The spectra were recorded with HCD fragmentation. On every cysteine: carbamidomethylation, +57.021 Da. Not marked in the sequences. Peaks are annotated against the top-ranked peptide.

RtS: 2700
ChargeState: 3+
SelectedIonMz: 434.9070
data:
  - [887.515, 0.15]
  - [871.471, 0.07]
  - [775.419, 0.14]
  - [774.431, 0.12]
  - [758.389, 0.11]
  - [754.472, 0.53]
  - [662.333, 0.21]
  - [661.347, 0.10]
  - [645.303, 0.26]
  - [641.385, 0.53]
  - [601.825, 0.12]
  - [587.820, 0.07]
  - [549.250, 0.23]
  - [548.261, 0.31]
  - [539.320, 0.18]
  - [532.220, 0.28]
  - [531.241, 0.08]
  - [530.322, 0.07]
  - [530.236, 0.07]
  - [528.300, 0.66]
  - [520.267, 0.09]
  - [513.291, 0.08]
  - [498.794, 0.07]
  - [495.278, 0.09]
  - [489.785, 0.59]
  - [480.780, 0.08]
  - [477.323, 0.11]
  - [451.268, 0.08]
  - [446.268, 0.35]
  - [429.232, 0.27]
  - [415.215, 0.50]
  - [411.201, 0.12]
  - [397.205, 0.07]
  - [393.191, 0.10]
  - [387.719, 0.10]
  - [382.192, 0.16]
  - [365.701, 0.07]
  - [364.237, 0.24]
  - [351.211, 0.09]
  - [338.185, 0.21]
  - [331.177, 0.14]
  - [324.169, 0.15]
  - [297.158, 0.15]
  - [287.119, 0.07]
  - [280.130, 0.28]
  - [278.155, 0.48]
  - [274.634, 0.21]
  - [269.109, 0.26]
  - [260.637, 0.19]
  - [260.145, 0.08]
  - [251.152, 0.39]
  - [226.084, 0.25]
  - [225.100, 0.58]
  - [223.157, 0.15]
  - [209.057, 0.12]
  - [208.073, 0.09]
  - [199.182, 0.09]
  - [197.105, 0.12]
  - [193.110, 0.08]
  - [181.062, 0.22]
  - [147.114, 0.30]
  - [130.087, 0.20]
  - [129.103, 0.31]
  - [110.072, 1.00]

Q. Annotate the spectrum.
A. 110.072 immonium H, 528.300 y4, 489.785 y8²⁺, 225.100 int SH, 641.385 y5, 754.472 y6, 415.215 y3, 278.155 y2, 251.152 int HL, 446.268 y7²⁺, 129.103 y1-H2O, 147.114 y1, 532.220 b5-NH3, 429.232 precursor-NH3³⁺, 269.109 int HM, 645.303 b6-NH3, 226.084 b2, 364.237 int HLI, 549.250 b5, 662.333 b6, 338.185 int SHL, 130.087 y1-NH3, 539.320 y9²⁺, 382.192 int LHM, 297.158 a3, 324.169 int VSH, 223.157 int HL-CO, 775.419 b7, 209.057 b2-NH3, 197.105 int SH-CO, 758.389 b7-NH3, 477.323 int HLIL, 208.073 b2-H2O, 495.278 int ILHM, 531.241 b5-H2O, 260.145 y2-H2O, 480.780 y8-H2O²⁺, 451.268 int SHLI, 871.471 b8-NH3, 397.205 y3-H2O

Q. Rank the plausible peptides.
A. [Gln->pyro-Glu]-QNVSHLILHMK
Confidence: firm